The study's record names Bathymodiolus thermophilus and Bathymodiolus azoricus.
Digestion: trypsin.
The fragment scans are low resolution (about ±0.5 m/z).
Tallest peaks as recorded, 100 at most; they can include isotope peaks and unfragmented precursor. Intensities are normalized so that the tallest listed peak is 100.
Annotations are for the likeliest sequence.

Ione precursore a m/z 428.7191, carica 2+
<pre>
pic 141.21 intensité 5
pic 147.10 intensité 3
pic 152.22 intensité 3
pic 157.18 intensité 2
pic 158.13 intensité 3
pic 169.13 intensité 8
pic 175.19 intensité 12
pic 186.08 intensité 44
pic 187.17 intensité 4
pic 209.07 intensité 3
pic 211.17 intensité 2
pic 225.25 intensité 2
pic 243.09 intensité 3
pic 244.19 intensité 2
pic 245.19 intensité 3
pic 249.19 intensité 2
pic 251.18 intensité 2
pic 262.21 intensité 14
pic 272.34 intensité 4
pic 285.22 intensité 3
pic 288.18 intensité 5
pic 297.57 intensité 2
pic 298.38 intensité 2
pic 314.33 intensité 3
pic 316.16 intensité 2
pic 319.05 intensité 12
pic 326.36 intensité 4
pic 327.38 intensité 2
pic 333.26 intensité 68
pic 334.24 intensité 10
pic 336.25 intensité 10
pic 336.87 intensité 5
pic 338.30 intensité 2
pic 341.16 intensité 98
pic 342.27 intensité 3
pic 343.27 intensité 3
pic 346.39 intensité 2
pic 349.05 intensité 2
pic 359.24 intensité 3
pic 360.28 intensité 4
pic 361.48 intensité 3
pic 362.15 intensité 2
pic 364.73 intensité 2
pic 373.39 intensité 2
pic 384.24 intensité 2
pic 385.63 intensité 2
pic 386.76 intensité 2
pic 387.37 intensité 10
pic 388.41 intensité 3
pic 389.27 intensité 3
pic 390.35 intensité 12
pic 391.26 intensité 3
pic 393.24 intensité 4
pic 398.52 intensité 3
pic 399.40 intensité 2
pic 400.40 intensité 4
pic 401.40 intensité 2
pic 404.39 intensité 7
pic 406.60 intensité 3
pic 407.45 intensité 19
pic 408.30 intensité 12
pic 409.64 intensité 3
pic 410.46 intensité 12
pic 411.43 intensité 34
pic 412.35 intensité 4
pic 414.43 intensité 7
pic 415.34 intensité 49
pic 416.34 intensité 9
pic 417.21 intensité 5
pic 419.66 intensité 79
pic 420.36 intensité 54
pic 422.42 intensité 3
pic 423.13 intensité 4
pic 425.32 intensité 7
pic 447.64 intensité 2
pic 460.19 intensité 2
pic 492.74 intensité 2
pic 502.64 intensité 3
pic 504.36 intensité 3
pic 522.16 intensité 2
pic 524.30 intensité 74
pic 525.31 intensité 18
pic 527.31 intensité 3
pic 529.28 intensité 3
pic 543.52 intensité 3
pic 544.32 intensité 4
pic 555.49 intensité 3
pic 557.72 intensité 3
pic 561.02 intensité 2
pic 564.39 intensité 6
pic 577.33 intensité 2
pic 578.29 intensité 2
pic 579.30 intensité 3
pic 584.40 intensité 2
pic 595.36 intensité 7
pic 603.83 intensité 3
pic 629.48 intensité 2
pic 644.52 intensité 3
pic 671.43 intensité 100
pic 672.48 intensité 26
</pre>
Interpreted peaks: 175.19 (y1 +R) | 262.21 (y2 +S) | 425.32 (y3 +Y) | 524.30 (y4 +V) | 671.43 (y5 +F) | 336.25 (y5²⁺) | 186.08 (b2 +AN) | 333.26 (b3 +F) | 595.36 (b5 +VY) | 245.19 (y2-NH3) | 169.13 (b2-NH3) | 577.33 (b5-H2O) | 578.29 (b5-NH3) | 419.66 (prec-H2O²⁺) | 525.31 (y4 iso1) | 672.48 (y5 iso1)
Rank 1: ANFVYSR
Confidence: 0.99
Modifications: none
Calculated monoisotopic mass: 855.4239 Da
Error: -0.3 ppm
Explained intensity: 46%
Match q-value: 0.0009
Residues whose order the peaks leave open: A1-N2